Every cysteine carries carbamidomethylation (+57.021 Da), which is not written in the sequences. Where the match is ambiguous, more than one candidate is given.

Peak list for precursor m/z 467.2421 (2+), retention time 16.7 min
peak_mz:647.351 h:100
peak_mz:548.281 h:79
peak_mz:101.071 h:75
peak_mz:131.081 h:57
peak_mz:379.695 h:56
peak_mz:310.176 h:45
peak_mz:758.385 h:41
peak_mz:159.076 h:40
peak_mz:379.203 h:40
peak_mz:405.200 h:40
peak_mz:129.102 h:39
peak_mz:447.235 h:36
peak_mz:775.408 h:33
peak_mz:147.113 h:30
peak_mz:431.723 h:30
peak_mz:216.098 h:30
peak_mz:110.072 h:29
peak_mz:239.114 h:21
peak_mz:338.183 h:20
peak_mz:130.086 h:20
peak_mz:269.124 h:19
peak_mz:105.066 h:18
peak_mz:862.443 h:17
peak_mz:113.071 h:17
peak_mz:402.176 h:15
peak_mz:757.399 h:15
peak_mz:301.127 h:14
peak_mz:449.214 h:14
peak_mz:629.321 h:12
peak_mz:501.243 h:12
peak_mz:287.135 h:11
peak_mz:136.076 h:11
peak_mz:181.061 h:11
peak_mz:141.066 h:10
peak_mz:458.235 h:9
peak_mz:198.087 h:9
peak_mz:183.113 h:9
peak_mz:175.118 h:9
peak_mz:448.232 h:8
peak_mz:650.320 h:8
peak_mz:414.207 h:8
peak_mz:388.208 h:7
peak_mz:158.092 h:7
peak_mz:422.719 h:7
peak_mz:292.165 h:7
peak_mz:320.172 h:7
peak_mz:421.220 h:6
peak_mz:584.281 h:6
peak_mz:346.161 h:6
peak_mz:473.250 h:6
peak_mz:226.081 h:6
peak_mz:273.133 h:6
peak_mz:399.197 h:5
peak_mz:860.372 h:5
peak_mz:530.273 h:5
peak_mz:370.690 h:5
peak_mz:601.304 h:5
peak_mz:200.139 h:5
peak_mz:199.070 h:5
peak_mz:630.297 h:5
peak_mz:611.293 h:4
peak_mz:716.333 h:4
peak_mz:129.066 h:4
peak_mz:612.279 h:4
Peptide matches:
1) ASQVTHYK (prob. 99%)
Molecular formula: C41H64N12O13; Calculated monoisotopic mass: 932.4716 Da; Intensity explained: 81%; Protein match: Lactase/phlorizin hydrolase (Lct, F8VPT3); Position in protein: 83-90; Observed mass: 932.470 Da; Order not fixed by the main ion series: none
What each peak is: 101.071 (Imm-Q), 110.072 (Imm-H), 129.102 (y1-H2O), 130.086 (y1-NH3), 131.081 (a2), 136.076 (Imm-Y), 141.066 (b2-H2O), 147.113 (y1), 159.076 (b2), 198.087 (internal-SQ-H2O), 216.098 (internal-SQ), 239.114 (internal-TH), 269.124 (b3-H2O), 273.133 (internal-HY-CO), 287.135 (b3), 292.165 (y2-H2O), 301.127 (internal-HY), 310.176 (y2), 320.172 (internal-VTH-H2O), 338.183 (internal-VTH), 379.203 (y6-H2O^2), 379.695 (y6-NH3^2), 388.208 (y6^2), 402.176 (internal-THY), 422.719 (y7-H2O^2), 431.723 (y7^2), 447.235 (y3), 458.235 (precursor-H2O^2), 501.243 (internal-VTHY), 530.273 (y4-H2O), 548.281 (y4), 647.351 (y5), 757.399 (y6-H2O), 758.385 (y6-NH3), 775.408 (y6), 862.443 (y7)

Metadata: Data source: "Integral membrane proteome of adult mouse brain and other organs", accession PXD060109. Material from Mus musculus was analysed. Sample conditions: genotype: wild type; material: intestine; extract: integral membrane fraction (carbonate-extracted); time: adult. Digest: trypsin.